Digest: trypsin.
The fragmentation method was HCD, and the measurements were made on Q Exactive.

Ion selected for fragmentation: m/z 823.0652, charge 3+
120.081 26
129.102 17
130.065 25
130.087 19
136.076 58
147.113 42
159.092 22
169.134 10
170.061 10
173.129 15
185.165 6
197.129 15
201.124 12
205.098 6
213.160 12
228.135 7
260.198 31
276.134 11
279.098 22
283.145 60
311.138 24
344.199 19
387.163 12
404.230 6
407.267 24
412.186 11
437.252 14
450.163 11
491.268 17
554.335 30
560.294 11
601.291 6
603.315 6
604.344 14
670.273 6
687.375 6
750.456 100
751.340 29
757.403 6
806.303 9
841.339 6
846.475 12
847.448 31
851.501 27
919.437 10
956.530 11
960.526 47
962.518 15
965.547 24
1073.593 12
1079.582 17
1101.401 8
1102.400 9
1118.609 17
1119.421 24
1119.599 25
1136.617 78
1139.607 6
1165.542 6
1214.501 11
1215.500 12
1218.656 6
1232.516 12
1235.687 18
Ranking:
1) FYTEEGNYDLVGNNTPVFFIK 0.99
Formula: C116H163N25O35
Monoisotopic mass: 2466.1743 Da
Error: -0.2 ppm
Bonds covered: 15 of 20
Marked peaks:
- 147.113: y1
- 260.198: y2
- 407.267: y3
- 554.335: y4
- 750.456: y6
- 851.501: y7
- 965.547: y8
- 1079.582: y9
- 1136.617: y10
- 1235.687: y11
- 311.138: b2
- 412.186: b3
- 670.273: b5
- 841.339: b7
- 1119.421: b9
- 1232.516: b10
- 129.102: y1-H2O
- 130.087: y1-NH3
- 1118.609: y10-H2O
- 1119.599: y10-NH3
- 560.294: y10-NH3++
- 1218.656: y11-NH3
- 1101.401: b9-H2O
- 1102.400: b9-NH3
- 1214.501: b10-H2O
- 1215.500: b10-NH3
- 283.145: a2
- 169.134: int PV-CO
- 185.165: int LV-CO
- 197.129: int PV
- 213.160: int LV
- 279.098: int YD
- 344.199: int PVF
- 387.163: int GNNT
- 450.163: int GNYD
- 491.268: int PVFF
- 120.081: imm(F)
- 136.076: imm(Y)